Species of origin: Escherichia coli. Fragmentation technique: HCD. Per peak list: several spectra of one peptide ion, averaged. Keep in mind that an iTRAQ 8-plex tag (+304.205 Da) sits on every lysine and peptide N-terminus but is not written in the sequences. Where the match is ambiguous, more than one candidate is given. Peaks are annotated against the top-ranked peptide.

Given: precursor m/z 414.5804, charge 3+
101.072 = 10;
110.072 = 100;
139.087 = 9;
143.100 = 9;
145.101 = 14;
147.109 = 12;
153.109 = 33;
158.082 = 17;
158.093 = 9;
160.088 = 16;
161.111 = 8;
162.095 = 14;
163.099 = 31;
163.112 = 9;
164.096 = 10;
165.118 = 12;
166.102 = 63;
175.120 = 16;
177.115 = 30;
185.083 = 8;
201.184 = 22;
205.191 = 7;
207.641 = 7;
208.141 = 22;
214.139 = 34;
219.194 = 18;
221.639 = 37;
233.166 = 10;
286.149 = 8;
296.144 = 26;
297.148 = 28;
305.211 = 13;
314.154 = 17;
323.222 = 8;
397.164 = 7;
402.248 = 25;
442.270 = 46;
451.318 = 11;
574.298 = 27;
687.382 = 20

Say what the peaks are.
110.072 is H immonium | 442.270 is b(1) | 221.639 is b(1)^2 | 574.298 is y(6) | 402.248 is y(4) | 687.382 is y(7) | 175.120 is y(1) | 305.211 is tag ion | 158.093 is y(1)-NH3 | 286.149 is y(3)-NH3

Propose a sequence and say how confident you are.
1) HIIGDVAGR (confidence 0.99)

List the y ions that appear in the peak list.
y1, y4, y6 and y7.

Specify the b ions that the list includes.
b1.